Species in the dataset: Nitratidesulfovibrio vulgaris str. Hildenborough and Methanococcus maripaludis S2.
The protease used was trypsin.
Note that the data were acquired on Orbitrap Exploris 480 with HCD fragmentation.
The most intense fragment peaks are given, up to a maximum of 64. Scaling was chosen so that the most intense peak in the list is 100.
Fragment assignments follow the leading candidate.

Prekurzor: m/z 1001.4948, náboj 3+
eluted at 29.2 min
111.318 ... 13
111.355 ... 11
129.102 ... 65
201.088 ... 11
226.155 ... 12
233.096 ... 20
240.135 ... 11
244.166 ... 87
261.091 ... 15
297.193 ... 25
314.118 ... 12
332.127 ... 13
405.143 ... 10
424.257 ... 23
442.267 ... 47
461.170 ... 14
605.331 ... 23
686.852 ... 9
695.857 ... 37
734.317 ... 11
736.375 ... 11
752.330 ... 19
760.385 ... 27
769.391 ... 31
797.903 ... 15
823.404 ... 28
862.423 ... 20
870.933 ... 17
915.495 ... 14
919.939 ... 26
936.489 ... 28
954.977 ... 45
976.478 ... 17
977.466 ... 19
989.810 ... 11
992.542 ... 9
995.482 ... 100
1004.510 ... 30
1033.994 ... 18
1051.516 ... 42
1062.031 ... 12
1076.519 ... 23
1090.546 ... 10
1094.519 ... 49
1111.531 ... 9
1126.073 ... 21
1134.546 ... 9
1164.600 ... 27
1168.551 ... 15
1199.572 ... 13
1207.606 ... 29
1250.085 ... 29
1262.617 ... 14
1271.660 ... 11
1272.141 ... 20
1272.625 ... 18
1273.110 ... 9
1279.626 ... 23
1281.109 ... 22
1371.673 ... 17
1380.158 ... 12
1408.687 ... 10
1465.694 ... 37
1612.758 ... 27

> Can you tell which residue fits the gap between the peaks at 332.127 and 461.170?
The gap equals 129.043 and corresponds to glutamate (E), which has a residue mass of 129.043.

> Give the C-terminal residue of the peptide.
Lysine (K).

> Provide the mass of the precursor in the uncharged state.
Neutral mass = 3 × (m/z − 1.00728) = 3001.463 Da.

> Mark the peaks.
y2 +PK = 244.166, y4 +PT = 442.267, y5 +Y = 605.331, y6 +M = 736.375, y7 +S = 823.404, y8 +L = 936.489, y9 +D = 1051.516, y10 +I = 1164.600, y11 +D = 1279.626, y13 +GE = 1465.694, y14 +F = 1612.758, y15++ +K = 870.933, y17++ +PA = 954.977, y18++ +V = 1004.510, y19++ +D = 1062.031, y20++ +K = 1126.073, y21++ +Y = 1207.606, y22++ +K = 1271.660, b2 +EM = 261.091, b3 +A = 332.127, b4 +E = 461.170, b6 +KY = 752.330, b9 +KDV = 1094.519, b11 +PA = 1262.617, b12++ +K = 695.857, b13++ +F = 769.391, b14++ +G = 797.903, b15++ +E = 862.423, b16++ +D = 919.939, b17++ +I = 976.478, b18++ +D = 1033.994, b21++ +LSM = 1199.572, b22++ +Y = 1281.109, b24++ +PT = 1380.158, y1-H2O = 129.102, y2-H2O = 226.155, y4-H2O = 424.257, b3-H2O = 314.118, b6-H2O = 734.317, b9-H2O = 1076.519, b12-H2O++ = 686.852, b13-H2O++ = 760.385, a2 = 233.096, p-H2O+++ = 995.482, internal AE = 201.088, internal PAK = 297.193

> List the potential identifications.
EMAEKYKDVPAKFGEDIDLSMYPTPK 99%